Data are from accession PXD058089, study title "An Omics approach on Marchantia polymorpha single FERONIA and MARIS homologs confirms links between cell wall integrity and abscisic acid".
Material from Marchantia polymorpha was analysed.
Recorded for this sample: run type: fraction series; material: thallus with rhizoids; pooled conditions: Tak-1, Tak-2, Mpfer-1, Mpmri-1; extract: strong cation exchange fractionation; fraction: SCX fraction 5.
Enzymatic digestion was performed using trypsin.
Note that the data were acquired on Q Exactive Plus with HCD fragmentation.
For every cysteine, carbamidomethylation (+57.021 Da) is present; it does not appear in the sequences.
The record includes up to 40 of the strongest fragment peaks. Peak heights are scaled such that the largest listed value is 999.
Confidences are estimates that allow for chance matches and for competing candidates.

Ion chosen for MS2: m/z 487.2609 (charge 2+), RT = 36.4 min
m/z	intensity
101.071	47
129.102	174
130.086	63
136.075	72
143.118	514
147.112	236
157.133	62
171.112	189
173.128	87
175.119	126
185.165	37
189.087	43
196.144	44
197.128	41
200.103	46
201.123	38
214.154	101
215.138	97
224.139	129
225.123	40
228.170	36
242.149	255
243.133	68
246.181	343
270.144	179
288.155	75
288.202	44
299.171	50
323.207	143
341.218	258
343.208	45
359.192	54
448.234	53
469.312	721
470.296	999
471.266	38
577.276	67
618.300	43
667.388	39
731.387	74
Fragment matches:
  175.119 y1 +R
  343.208 y3 +PA
  471.266 y4 +Q
  618.300 y5 +M(ox)
  731.387 y6 +I
  243.133 b2 +LE
  667.388 y6-CH4SO
  225.123 b2-H2O
  215.138 a2
  101.071 imm. Q
What it could be:
1. LEIM(ox)QPAR, 90%
Modified residues: oxidation on M4; Precursor mass error: +1.0 ppm; Share of listed intensity explained: 11%; Bond coverage: 5 of 7; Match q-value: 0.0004